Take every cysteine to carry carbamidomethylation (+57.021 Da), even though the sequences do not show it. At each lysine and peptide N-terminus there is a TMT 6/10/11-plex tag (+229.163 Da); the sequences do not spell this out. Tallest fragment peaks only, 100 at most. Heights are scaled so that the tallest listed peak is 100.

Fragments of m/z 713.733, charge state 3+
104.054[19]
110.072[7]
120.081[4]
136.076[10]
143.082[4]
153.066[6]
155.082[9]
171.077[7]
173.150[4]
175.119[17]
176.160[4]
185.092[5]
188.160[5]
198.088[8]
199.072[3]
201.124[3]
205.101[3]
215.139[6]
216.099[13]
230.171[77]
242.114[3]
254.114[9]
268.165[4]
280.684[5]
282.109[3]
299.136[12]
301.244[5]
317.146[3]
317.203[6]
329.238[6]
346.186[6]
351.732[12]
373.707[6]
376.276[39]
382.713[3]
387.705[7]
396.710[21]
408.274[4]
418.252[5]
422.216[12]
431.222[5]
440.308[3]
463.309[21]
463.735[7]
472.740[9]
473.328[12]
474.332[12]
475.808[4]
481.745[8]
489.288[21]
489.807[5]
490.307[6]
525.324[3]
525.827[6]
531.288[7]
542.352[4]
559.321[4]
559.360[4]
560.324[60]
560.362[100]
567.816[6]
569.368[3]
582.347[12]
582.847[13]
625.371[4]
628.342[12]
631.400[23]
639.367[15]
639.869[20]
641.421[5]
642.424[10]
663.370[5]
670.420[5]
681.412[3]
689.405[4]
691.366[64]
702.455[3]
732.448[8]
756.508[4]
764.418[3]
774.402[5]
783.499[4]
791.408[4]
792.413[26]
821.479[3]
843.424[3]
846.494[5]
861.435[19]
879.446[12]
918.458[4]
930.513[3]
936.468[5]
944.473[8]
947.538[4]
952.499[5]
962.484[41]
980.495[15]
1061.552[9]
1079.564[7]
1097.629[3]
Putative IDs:
#1 STAAMTSTVLTNTAPSK (99%)
Modifications: only the fixed ones; Calculated monoisotopic mass: 2138.1659 Da; Intensity explained: 61%; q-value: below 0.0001; Taxon: Mus musculus; Precursor neutral mass: 2138.177 Da; Residues the ladder does not order: none
Identified fragments:
104.054,immonium M
143.082,int AA
185.092,int PS
198.088,int TN-H2O
201.124,int TV
215.139,int LT
216.099,int TN
230.171,intact tag
280.684,y(3)++
299.136,int TNT-H2O
317.146,int TNT
317.203,b(1)
376.276,y(1)
418.252,b(2)
463.309,y(2)
489.288,b(3)
542.352,y(3)-H2O
560.324,b(4)
560.362,y(3)
631.400,y(4)
663.370,a(5)
691.366,b(5)
732.448,y(5)
764.418,a(6)
774.402,b(6)-H2O
792.413,b(6)
846.494,y(6)
861.435,b(7)-H2O
879.446,b(7)
930.513,y(7)-NH3
947.538,y(7)
952.499,a(8)
962.484,b(8)-H2O
980.495,b(8)
1061.552,b(9)-H2O
1079.564,b(9)

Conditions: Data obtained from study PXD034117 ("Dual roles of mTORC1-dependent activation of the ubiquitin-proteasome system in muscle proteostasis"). The sample was obtained from Mus musculus. The sample: material: skeletal muscle. Protein cleavage by trypsin. Recorded on Q Exactive HF.